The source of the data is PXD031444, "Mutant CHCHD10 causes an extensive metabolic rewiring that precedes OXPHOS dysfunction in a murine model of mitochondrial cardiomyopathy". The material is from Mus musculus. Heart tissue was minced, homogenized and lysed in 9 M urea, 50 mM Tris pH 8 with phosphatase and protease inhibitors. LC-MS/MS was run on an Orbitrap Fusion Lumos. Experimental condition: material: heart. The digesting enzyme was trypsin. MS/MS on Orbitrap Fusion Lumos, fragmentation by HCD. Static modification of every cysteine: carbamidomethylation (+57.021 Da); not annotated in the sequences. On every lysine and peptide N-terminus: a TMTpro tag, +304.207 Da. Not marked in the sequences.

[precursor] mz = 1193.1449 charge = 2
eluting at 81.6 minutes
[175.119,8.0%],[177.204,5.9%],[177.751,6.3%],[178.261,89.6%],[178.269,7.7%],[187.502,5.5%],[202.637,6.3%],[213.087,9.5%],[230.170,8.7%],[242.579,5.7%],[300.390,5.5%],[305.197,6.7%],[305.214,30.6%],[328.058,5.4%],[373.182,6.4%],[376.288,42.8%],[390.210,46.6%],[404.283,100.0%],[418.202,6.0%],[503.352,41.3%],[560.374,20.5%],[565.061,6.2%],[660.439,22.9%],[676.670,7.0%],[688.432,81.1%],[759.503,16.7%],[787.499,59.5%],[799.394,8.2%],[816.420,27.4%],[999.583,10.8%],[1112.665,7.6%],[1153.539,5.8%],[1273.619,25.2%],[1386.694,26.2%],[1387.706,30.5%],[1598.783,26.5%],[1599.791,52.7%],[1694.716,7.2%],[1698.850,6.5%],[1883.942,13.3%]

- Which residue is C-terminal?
  The residue is arginine (R).

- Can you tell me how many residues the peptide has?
  The peptide has 19 residues.

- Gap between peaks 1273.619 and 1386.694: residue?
  Gap 113.075: leucine or isoleucine (L/I), residue mass 113.084.

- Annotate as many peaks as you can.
    175.119 y1
  213.087 PD internal
  305.214 intact tag
  373.182 y3-NH3
  376.288 a1
  390.210 y3
  404.283 b1
  503.352 b2
  560.374 b3
  660.439 a4
  688.432 b4
  759.503 a5
  787.499 b5
  799.394 y7-NH3
  816.420 y7
  999.583 b7
  1112.665 b8
  1273.619 y11
  1386.694 y12
  1387.706 y12 13C
  1598.783 y14

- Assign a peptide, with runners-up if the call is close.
  VVGQVPDLPSCLPLTDNTR
How sure: 99%